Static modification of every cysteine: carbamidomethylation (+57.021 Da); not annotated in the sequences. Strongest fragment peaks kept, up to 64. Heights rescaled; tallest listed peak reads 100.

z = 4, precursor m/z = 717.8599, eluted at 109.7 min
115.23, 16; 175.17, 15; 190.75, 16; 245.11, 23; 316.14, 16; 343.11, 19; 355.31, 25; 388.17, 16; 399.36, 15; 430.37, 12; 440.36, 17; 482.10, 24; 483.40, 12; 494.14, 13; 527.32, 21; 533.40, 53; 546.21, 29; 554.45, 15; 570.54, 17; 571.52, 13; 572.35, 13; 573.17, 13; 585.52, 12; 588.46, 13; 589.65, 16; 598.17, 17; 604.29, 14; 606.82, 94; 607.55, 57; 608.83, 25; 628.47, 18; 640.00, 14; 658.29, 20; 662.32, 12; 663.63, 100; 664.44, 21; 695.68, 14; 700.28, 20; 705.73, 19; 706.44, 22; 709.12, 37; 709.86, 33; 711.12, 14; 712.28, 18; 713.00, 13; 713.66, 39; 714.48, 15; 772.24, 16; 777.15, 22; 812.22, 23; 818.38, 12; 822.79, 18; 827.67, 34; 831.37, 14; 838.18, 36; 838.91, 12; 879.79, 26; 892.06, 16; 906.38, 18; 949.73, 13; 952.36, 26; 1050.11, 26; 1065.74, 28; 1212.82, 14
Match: AAEDAEAIADEETNLLFWGLHALAAAR
Confidence: almost certain
Mods: none
Calculated monoisotopic mass: 2867.4090 Da
Cleavages seen: 13 of 26
Observed mass: 2867.410 Da
Order not shown by the fragments: A1-A7, A9-E11, N14-L15, H21-L23
Ion assignments: a(2) at 115.23; y(1) at 175.17; y(7)²⁺ at 355.31; y(4) at 388.17; b(5)-H2O or y(9)²⁺ at 440.36; y(5)-H2O at 483.40; y(10)²⁺ at 533.40; y(6)-H2O at 554.45; y(11)²⁺ at 606.82; b(7) at 658.29; y(12)²⁺ at 663.63; y(19)³⁺ at 700.28; y(7) at 709.86; precursor-H2O⁴⁺ at 713.66; y(14)²⁺ at 777.15; y(8) at 822.79; y(15)²⁺ at 827.67; y(9) at 879.79; y(16)²⁺ at 892.06; y(10) at 1065.74; y(11) at 1212.82

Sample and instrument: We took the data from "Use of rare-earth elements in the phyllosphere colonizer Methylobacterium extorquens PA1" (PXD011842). The sample was obtained from Methylorubrum extorquens PA1. The enzyme used for digestion was trypsin. Fragmentation by HCD; spectra measured on Orbitrap Fusion. MS2 resolution: low (0.5 m/z tolerance).